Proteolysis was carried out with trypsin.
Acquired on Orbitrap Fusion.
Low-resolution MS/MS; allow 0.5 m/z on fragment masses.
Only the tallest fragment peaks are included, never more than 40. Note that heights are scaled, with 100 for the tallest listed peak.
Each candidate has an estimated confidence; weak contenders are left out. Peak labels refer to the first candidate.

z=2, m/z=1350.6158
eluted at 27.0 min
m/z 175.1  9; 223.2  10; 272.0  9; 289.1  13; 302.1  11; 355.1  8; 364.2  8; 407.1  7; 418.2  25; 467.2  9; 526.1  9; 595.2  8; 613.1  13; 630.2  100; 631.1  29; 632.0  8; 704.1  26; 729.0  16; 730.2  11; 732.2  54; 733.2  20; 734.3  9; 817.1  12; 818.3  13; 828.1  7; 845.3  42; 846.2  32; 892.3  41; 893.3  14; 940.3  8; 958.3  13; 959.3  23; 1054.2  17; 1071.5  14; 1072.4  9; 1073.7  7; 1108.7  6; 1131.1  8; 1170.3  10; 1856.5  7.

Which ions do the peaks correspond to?
y1 +R (175.1), y2 +N (289.1), y3 +E (418.2), y5 +PD (630.2), y7 +YV (892.3), y9 +YD (1170.3), b4 (467.2), b5 +Q (595.2), b6 +H (732.2), b7 +I (845.3), b8 +I (958.3), b9 +I (1071.5), y2-NH3 (272.0), y5-NH3 (613.1), y18-H2O++ (1108.7), b3-H2O (302.1), b7-NH3 (828.1), b8-H2O (940.3), a6 (704.1), y5 isotope (631.1), b6 isotope (733.2), y7 isotope (893.3), b9 isotope (1072.4)

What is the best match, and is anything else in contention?
STMFQHIIISQEDYDYVPDENR, probability 0.99

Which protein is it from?
Integrator complex subunit 1 (IntS1, Q9W1C5, Drosophila melanogaster), residues 1028 to 1049.

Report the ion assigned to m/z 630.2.
The peak at m/z 630.2 is assigned to y5, which represents the last 5 residues (PDENR), charge 1+.

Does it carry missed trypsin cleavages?
It has none.

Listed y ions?
y1, y2, y3, y5, y7 and y9.